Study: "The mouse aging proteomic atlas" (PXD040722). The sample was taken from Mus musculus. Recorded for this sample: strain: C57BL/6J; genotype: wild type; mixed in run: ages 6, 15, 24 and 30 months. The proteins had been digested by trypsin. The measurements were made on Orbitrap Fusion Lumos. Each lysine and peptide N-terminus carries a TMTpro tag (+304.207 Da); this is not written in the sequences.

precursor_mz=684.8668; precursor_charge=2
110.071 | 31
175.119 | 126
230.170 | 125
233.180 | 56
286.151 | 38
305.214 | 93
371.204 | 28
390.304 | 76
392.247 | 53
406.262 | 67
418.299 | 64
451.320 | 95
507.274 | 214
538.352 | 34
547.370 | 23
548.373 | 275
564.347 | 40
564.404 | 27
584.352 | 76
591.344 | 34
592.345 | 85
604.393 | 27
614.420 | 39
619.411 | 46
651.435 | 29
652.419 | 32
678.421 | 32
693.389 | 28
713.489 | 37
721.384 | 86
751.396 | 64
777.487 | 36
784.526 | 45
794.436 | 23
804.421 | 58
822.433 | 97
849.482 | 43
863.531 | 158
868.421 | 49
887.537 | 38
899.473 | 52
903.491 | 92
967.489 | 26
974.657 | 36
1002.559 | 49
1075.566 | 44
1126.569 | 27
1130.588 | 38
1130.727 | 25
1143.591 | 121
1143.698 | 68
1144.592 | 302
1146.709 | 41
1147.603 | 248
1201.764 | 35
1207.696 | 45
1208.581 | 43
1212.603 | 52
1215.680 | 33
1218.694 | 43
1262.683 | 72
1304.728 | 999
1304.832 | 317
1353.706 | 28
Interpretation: TWEM(ox)VVQR (90%)
PTMs: oxidation on M4
Matched intensity: 18%
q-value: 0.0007
Fragment matches: 175.119: y1+ | 286.151: y2-NH3+ | 305.214: tag ion | 406.262: b1+ | 564.347: a2+ | 584.352: y5-CH4SO+ | 592.345: b2+ | 693.389: a3+ | 721.384: b3+ | 804.421: b4-CH4SO+ | 868.421: b4+ | 899.473: y7-CH4SO+ | 903.491: b5-CH4SO+ | 967.489: b5+ | 1002.559: b6-CH4SO+